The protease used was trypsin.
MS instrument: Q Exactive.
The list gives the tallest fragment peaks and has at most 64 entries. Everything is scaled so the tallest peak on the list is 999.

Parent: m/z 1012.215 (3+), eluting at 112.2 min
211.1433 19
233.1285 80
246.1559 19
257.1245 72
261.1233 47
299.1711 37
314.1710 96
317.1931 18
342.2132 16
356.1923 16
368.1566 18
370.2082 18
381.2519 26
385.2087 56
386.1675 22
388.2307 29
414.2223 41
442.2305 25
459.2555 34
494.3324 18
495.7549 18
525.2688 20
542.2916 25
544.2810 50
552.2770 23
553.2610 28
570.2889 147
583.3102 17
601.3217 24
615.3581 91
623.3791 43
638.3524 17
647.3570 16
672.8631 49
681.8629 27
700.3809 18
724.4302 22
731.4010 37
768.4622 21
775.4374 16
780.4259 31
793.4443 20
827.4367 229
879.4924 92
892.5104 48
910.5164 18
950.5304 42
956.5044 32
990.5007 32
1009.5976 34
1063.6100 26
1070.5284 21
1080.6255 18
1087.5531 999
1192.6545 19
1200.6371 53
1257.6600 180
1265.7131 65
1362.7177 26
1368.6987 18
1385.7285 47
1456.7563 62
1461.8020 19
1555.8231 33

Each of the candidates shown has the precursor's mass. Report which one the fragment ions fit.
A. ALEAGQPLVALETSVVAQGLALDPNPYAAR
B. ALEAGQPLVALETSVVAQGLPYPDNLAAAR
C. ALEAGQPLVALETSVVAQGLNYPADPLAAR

B = ALEAGQPLVALETSVVAQGLPYPDNLAAAR.

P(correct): 99%
Peak annotations: [(211.1433, "int(PL)"), (233.1285, "int(PY-CO)"), (246.1559, "y2"), (257.1245, "int(AGQ)"), (261.1233, "int(PY)"), (299.1711, "int(VAQ)"), (314.1710, "b3"), (317.1931, "y3"), (356.1923, "int(VAQG)"), (370.2082, "int(AQGL)"), (381.2519, "int(PLVA)"), (385.2087, "b4"), (386.1675, "int(EAGQ)"), (388.2307, "y4"), (414.2223, "y8^2"), (442.2305, "b5"), (494.3324, "int(PLVAL)"), (495.7549, "y9^2"), (542.2916, "a6"), (544.2810, "y10^2"), (552.2770, "b6-H2O"), (553.2610, "b6-NH3"), (570.2889, "b6"), (615.3581, "y6"), (623.3791, "int(PLVALE)"), (780.4259, "b8"), (827.4367, "y8"), (879.4924, "b9"), (950.5304, "b10"), (990.5007, "y9"), (1063.6100, "b11"), (1070.5284, "y10-NH3"), (1087.5531, "y10"), (1192.6545, "b12"), (1200.6371, "y11"), (1257.6600, "y12"), (1362.7177, "b14-H2O"), (1368.6987, "y13-NH3"), (1385.7285, "y13"), (1456.7563, "y14"), (1461.8020, "b15-H2O"), (1555.8231, "y15")]